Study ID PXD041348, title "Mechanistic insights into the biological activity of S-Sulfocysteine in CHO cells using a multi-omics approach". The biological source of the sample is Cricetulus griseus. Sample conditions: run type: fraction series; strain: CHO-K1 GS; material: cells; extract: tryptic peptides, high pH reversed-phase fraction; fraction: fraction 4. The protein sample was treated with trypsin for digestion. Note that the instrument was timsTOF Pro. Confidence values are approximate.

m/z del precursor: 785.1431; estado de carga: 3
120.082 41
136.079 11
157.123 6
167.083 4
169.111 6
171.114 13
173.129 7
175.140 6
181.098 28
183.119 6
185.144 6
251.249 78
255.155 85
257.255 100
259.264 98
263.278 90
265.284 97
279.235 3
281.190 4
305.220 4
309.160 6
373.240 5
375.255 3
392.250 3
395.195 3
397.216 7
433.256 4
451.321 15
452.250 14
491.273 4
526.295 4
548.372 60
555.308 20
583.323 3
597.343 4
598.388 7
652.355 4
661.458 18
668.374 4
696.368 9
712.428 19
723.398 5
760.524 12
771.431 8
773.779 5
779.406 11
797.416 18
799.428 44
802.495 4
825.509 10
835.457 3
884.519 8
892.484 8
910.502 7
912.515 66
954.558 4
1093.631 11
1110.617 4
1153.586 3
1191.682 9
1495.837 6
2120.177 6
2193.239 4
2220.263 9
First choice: [+304.2071]-SYPFLPTVIDGVVLPK[+304.2071]
Match confidence: 99%
Not ruled out: none
Chemical formula: C101[13C]14H183N19[15N]4O28 | Monoisotopic mass: 2352.3954 Da | Share of listed intensity explained: 27% | Backbone bonds with an ion: 10 of 15 | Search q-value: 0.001 | Measured neutral mass: 2352.407 Da | Cleavage: one end was not made by the enzyme | Order not fixed by the main ion series: P6-T7, V8-V12
Peak labels: [(120.082, "F immonium"), (392.250, "b(1)"), (451.321, "y(1)"), (548.372, "y(2)"), (555.308, "b(2)"), (652.355, "b(3)"), (661.458, "y(3)"), (760.524, "y(4)"), (771.431, "a(4)"), (799.428, "b(4)"), (884.519, "a(5)"), (912.515, "b(5)"), (1110.617, "b(7)"), (1191.682, "b(8)-H2O")]